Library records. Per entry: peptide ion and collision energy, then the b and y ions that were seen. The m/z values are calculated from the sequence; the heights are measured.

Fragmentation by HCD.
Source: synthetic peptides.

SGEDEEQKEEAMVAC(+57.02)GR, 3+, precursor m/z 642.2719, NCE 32
145.061 13 b2
175.119 27 y1
274.103 10 b3
389.130 6 b4
392.171 23 y3
463.208 100 y4
562.277 94 y5
575.771 8 y10 2+
581.231 9 b10 2+
693.317 56 y6
764.354 30 y7
768.843 8 y13 2+
826.356 20 y14 2+
893.397 32 y8
919.388 7 y16 2+
1022.439 25 y9
1150.534 7 y10
1232.491 8 b11

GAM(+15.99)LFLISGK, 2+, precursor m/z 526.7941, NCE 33
147.113 100 y1
204.134 27 y2
276.101 53 b3
291.166 81 y3
404.250 34 y4
517.334 29 y5
664.403 55 y6
777.487 52 y7

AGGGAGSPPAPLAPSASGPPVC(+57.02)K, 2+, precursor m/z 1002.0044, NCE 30
129.066 1 b2
147.113 1 y1
186.087 1 b3
243.109 2 b4
307.143 7 y2
314.146 2 b5
371.167 1 b6
406.212 1 y3
458.199 4 b7
503.265 2 y4
535.769 1 y11 2+
555.252 2 b8
600.317 11 y5
640.837 3 y13 2+
652.305 1 b9
657.339 6 y6
676.356 1 y14 2+
723.342 7 b10
724.882 3 y15 2+
744.371 5 y7
773.408 100 y16 2+
815.408 2 y8
816.924 1 y17 2+
820.395 1 b11
902.440 1 y9
933.479 1 b12
999.493 26 y10
1004.516 2 b13
1070.530 7 y11
1183.614 1 y12
1280.667 23 y13
1351.704 4 y14
1448.757 9 y15
1545.809 19 y16
1632.841 1 y17
1689.863 1 y18

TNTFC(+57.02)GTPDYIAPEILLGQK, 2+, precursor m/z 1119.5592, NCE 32
147.113 8 y1
216.098 36 b2
275.171 5 y2
317.146 38 b3
332.193 35 y3
445.277 29 y4
464.214 8 b4
558.361 33 y5
624.245 6 b5
671.445 18 y6
681.266 4 b6
728.906 4 y13 2+
782.314 8 b7
800.488 3 y7
897.540 100 y8
968.578 73 y9
1081.662 19 y10
1244.725 16 y11
1359.752 5 y12
1456.805 98 y13
1557.852 6 y14
1614.874 16 y15
1774.904 8 y16

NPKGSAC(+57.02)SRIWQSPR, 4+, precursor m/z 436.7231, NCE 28
136.589 3 y2 2+
175.119 31 y1
180.106 3 y3 2+
199.113 1 b4 2+
212.103 2 b2
272.172 41 y2
278.148 16 b6 2+
340.198 1 b3
358.163 2 b7 2+
359.204 70 y3
397.201 9 y9 3+
471.767 8 y7 2+
479.730 8 b9 2+
484.251 10 b5
487.262 42 y4
511.597 11 y13 3+
515.283 100 y8 2+
536.272 13 b10 2+
543.947 59 y14 3+
555.289 16 b6
595.298 73 y9 2+
629.311 13 b11 2+
630.817 7 y10 2+
673.342 9 y5
674.333 4 y11 2+
693.341 4 b12 2+
702.844 25 y12 2+
766.891 4 y13 2+